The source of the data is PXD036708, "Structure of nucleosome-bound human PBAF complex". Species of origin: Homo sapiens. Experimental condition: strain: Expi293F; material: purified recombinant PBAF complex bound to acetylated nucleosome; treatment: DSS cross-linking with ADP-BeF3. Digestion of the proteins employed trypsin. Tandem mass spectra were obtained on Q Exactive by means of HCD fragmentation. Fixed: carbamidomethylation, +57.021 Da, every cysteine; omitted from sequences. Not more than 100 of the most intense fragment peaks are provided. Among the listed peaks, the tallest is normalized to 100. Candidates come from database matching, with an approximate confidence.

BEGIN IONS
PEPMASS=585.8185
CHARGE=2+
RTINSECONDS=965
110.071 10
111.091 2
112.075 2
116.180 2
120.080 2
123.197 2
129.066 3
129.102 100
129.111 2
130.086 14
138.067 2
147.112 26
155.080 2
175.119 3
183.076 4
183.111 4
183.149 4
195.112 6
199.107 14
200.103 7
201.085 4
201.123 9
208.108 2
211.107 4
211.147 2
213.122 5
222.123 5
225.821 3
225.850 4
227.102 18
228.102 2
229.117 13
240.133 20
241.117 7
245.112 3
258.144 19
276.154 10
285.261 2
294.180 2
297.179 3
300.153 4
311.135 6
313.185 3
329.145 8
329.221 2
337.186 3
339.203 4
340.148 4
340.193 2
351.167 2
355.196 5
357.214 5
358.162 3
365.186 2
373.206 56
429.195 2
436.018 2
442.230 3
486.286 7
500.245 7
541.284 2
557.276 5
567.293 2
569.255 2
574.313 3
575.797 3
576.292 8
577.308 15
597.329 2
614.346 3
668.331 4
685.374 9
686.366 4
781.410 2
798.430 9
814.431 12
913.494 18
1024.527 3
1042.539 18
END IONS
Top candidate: KEVEAQLPEK
Confidence in the match: very high
Close rivals: none
Error: -5.8 ppm
Explained intensity: 78%
Backbone bonds with an ion: 8 of 9
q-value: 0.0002
Order not fixed by the main ion series: E4-A5
Ion assignments:
129.102: y1-H2O
130.086: y1-NH3
147.112: y1
183.076: internal EA-H2O
199.107: internal PE-CO
200.103: internal AQ
201.085: internal EA
201.123: internal EV-CO
211.107: internal EV-H2O
227.102: internal PE
229.117: internal EV
240.133: b2-H2O
241.117: b2-NH3
258.144: b2
276.154: y2
300.153: internal VEA
311.135: internal EAQ-H2O
313.185: internal AQL
329.145: internal EAQ
329.221: a3
339.203: b3-H2O
340.148: internal EVE-H2O
355.196: y3-H2O
357.214: b3
358.162: internal EVE
373.206: y3
429.195: internal EVEA
442.230: internal EAQL
486.286: y4
577.308: prec-NH3 2+
597.329: y5-NH3
614.346: y5
668.331: b6-NH3
781.410: b7-NH3
798.430: b7
814.431: y7
913.494: y8
1024.527: b9
1042.539: y9